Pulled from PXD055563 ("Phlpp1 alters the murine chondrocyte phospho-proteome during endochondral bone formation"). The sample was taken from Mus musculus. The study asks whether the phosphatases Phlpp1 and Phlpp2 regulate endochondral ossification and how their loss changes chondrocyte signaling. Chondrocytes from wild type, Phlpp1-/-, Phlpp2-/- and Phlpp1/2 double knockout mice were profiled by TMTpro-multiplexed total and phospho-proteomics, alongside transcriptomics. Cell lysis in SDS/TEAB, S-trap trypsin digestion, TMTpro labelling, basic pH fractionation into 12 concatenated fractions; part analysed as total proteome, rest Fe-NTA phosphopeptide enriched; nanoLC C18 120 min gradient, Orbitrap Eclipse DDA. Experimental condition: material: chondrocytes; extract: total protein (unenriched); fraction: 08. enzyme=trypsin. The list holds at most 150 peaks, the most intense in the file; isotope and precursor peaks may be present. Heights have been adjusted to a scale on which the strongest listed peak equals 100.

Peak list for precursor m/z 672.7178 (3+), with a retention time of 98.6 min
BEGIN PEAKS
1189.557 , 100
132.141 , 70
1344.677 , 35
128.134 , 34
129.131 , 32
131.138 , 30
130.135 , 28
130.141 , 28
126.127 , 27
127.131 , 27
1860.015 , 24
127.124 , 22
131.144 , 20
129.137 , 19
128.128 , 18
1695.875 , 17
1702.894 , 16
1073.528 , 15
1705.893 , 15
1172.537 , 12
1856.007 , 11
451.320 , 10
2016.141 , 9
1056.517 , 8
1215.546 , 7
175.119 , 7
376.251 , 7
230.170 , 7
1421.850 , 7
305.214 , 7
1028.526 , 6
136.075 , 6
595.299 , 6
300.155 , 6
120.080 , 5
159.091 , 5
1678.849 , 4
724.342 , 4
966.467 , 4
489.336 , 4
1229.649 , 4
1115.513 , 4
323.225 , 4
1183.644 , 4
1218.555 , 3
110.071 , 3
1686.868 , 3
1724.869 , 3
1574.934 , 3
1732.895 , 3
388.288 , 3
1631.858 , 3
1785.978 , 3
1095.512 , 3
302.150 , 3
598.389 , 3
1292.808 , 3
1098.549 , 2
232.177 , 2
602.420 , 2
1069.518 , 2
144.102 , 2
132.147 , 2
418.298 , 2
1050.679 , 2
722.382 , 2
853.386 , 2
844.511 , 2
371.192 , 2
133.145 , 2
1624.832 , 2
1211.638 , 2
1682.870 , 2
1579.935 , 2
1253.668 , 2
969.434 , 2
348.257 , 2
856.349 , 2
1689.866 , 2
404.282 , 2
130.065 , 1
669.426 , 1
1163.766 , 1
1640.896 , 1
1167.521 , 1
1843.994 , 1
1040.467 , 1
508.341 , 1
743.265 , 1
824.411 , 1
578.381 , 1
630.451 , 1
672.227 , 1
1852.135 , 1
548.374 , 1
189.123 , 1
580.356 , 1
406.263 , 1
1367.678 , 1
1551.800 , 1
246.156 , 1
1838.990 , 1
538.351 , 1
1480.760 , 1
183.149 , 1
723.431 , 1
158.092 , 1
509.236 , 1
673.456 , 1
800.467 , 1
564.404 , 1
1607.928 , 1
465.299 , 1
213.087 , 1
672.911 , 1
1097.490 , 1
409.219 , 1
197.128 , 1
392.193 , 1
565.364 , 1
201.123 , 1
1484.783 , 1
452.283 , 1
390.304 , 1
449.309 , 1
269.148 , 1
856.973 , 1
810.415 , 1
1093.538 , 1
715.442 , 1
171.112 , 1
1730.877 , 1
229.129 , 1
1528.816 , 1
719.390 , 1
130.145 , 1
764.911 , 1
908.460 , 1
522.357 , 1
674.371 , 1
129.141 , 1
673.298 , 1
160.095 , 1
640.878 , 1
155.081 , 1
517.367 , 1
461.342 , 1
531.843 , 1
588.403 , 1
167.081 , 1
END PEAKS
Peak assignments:
126.127	reporter
127.124	reporter
127.131	reporter
128.128	reporter
128.134	reporter
129.131	reporter
129.137	reporter
129.141	reporter
130.135	reporter
130.141	reporter
130.145	reporter
131.138	reporter
131.144	reporter
132.141	reporter
132.147	reporter
133.145	reporter
136.075	imm(Y)
158.092	y1-NH3
159.091	imm(W)
160.095	imm(W) iso1
175.119	y1
229.129	y2-NH3
246.156	y2
305.214	whole tag
348.257	a1
376.251	b1
392.193	y3-NH3
409.219	y3
461.342	a2
489.336	b2
595.299	y4
724.342	y5
853.386	y6
966.467	y7
1050.679	b4
1095.512	y8
1163.766	b5
1292.808	b6
1421.850	b7
1579.935	a8
1607.928	b8
1640.896	y10
2016.141	p
Peptide: (tmtpro)-AIK(tmtpro)ELEEWYAR [fairly high, 90%]
Modified residues: a TMTpro tag on the N-terminus and a TMTpro tag on K3; Elemental formula: C81[13C]14H148N18[15N]4O25; Share of listed intensity explained: 51%; Backbone bonds with an ion: 10 of 10; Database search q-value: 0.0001; Organism: Mus musculus; Precursor neutral mass: 2015.132 Da; Order not shown by the fragments: none